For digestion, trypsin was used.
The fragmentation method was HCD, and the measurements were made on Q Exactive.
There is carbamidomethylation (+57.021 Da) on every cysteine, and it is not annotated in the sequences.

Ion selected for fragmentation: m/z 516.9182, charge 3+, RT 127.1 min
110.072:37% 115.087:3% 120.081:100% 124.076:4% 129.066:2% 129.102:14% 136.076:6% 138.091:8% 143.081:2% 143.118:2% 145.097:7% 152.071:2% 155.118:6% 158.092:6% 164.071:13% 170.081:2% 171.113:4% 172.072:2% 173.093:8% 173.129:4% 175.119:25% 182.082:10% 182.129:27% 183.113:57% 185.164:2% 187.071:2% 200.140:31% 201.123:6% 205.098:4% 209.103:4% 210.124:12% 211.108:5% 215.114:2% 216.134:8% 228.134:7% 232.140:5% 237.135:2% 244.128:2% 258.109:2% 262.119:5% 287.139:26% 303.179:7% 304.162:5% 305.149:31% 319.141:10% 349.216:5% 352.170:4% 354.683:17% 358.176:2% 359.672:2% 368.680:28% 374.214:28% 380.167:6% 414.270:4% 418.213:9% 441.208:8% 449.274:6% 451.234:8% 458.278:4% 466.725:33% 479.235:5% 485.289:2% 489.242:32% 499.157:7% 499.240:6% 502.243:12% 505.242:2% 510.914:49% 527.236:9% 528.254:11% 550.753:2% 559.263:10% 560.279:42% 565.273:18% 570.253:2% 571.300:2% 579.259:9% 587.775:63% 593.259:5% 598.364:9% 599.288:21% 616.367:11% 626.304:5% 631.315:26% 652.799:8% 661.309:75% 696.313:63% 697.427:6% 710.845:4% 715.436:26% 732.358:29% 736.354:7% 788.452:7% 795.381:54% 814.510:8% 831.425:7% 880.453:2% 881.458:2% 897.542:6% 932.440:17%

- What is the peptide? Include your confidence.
  QVFGNAHVMNFER - 0.99

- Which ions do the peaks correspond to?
  110.072 = H immonium, 120.081 = F immonium, 158.092 = y1-NH3, 172.072 = internal-GN, 175.119 = y1, 200.140 = a2, 205.098 = internal-FG, 209.103 = internal-AH, 210.124 = b2-H2O, 211.108 = b2-NH3, 228.134 = b2, 237.135 = internal-HV, 262.119 = internal-NF, 304.162 = y2, 319.141 = internal-FGN, 358.176 = b3-NH3, 368.680 = b7-H2O++, 380.167 = internal-GNAH, 418.213 = b8-H2O++, 441.208 = y11+++, 451.234 = y3, 466.725 = y7++, 502.243 = y8++, 510.914 = parent-H2O+++, 528.254 = b5-H2O, 550.753 = y9-NH3++, 559.263 = y9++, 565.273 = y4, 579.259 = y10-NH3++, 587.775 = y10++, 599.288 = b6-H2O, 652.799 = y11-NH3++, 661.309 = y11++, 696.313 = y5, 710.845 = y12++, 736.354 = b7-H2O, 795.381 = y6, 932.440 = y7